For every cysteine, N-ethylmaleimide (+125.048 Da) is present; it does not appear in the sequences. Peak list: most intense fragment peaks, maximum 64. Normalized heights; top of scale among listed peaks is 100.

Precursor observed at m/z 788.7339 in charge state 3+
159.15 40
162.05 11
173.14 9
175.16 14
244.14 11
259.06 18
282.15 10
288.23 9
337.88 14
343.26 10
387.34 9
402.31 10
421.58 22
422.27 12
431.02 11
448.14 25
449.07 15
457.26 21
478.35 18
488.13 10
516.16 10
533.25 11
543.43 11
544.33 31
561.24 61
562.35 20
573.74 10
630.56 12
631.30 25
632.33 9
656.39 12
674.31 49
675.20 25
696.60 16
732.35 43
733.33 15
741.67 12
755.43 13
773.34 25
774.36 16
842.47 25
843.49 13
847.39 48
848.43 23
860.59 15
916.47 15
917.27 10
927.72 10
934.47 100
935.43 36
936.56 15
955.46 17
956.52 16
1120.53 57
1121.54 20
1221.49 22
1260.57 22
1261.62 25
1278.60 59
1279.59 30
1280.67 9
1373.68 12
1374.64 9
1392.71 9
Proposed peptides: {"(+42.01)-FSGNLLVSLLGTWSDTSSGGPAR": 0.45, "anything else": 0.55}
Fragment annotation: 175.16 [y(1)]; 343.26 [y(3)]; 457.26 [y(5)]; 544.33 [y(6)]; 631.30 [y(7)]; 732.35 [y(8)]; 847.39 [y(9)]; 934.47 [y(10)]; 1120.53 [y(11)]; 1221.49 [y(12)]; 1278.60 [y(13)]; 696.60 [y(14)^2+]; 448.14 [b(4)]; 561.24 [b(5)]; 674.31 [b(6)]; 773.34 [b(7)]; 1260.57 [y(13)-18]; 1373.68 [y(14)-18]; 259.06 [b(2)-18]; 656.39 [b(6)-18]; 755.43 [b(7)-18]; 842.47 [b(8)-18]; 955.46 [b(9)-18]; 162.05 [a(1)]; 533.25 [a(5)]; 159.15 [imm W]; 562.35 [b(5) 13C]; 632.33 [y(7) 13C]; 675.20 [b(6) 13C]; 733.33 [y(8) 13C]; 774.36 [b(7) 13C]; 843.49 [b(8)-18 13C]; 848.43 [y(9) 13C]; 935.43 [y(10) 13C]; 1121.54 [y(11) 13C]; 1279.59 [y(13) 13C]; 1374.64 [y(14)-18 13C]

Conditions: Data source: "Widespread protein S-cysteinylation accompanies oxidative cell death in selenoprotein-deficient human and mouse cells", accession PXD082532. Organisms in this study: Homo sapiens and Mus musculus. Sample details: extract: in-gel tryptic digest. The proteins had been digested by trypsin. MS/MS on Orbitrap Fusion Lumos, fragmentation by HCD. Fragment m/z values are accurate only to about 0.5.